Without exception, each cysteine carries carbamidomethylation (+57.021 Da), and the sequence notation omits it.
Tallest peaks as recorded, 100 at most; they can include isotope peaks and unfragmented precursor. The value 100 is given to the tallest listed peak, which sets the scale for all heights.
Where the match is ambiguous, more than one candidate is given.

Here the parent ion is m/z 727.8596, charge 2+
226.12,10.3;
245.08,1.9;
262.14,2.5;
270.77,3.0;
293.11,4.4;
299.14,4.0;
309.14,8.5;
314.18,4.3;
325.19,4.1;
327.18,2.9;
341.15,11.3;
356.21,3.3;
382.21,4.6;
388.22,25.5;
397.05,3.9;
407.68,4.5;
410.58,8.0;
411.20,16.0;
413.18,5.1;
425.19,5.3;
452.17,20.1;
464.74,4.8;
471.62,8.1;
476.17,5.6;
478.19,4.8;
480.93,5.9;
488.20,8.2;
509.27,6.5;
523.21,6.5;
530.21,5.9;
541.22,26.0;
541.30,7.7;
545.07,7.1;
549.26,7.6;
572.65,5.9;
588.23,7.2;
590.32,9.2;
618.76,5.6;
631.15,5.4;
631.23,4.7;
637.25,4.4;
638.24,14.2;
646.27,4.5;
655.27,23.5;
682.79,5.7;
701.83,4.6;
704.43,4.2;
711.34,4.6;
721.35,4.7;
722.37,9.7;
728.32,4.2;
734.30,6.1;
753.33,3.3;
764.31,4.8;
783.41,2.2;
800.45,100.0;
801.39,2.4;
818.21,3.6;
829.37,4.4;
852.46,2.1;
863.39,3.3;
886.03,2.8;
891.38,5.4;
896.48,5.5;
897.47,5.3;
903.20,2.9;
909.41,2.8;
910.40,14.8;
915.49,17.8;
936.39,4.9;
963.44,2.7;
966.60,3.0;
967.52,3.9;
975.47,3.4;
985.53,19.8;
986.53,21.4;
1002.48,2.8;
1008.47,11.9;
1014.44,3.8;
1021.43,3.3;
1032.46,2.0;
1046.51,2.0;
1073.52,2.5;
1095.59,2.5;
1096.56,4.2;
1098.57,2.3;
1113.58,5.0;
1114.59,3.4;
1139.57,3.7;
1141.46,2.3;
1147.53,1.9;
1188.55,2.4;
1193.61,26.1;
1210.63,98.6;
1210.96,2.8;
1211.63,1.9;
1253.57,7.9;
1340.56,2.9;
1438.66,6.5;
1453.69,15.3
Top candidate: EDPQANPLTTPSGK, probability 0.99
Chemical formula: C61H99N17O24; Monoisotopic mass: 1453.7049 Da; Precursor mass error: -0.2 ppm; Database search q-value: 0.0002; Protein: Dimethyl sulfoxide reductase DmsA (dmsA, P18775); Measured neutral mass: 1453.705 Da; Stretches of unproven order: E1-D2, P7-L8, P11-K14
Marked peaks: 226.12 int(PQ) | 245.08 b2 | 325.19 int(NPL) | 388.22 y4 | 411.20 int(PQAN) | 452.17 b4-H2O | 523.21 b5-H2O | 541.22 b5 | 590.32 y6 | 637.25 b6-H2O | 638.24 b6-NH3 | 655.27 b6 | 734.30 b7-H2O | 783.41 y8-NH3 | 800.45 y8 | 896.48 y9-H2O | 897.47 y9-NH3 | 967.52 y10-H2O | 985.53 y10 | 986.53 y10 iso1 | 1095.59 y11-H2O | 1096.56 y11-NH3 | 1113.58 y11 | 1147.53 b11-NH3 | 1193.61 y12-NH3 | 1210.63 y12 | 1211.63 y12 iso1

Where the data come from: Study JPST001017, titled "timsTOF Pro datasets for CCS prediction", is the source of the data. The sample analysed here came from Escherichia coli. Digestion enzyme: trypsin. Instrument: timsTOF Pro.